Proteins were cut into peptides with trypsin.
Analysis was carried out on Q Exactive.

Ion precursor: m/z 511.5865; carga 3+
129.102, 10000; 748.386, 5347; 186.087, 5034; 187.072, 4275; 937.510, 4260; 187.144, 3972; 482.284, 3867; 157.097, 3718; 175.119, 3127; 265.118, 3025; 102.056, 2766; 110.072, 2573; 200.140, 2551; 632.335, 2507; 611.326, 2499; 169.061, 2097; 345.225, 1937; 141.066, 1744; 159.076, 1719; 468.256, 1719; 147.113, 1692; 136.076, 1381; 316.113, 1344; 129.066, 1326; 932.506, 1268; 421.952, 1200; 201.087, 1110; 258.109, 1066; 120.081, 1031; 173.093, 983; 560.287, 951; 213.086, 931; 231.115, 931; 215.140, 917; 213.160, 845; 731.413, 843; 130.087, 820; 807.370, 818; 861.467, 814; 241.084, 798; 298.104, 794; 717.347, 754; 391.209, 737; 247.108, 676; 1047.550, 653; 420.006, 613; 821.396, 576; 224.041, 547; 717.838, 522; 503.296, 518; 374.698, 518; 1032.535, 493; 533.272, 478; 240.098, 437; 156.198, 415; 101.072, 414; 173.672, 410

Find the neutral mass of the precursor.
1531.738 Da; that is (m/z − 1.00728) times 3.

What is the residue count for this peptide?
The peptide has 14 residues.

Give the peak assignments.
102.056 = Imm-E, 110.072 = Imm-H, 129.102 = a2, 157.097 = b2, 175.119 = y1, 258.109 = internal ADA, 298.104 = internal GEE-H2O, 316.113 = internal GEE, 345.225 = y3, 374.698 = y6^2, 482.284 = y4, 611.326 = y5, 717.347 = y13^2, 748.386 = y6, 861.467 = y7, 932.506 = y8

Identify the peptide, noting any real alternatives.
1. VGEEADALHEHGIR, probability 0.99

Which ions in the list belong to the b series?
b2.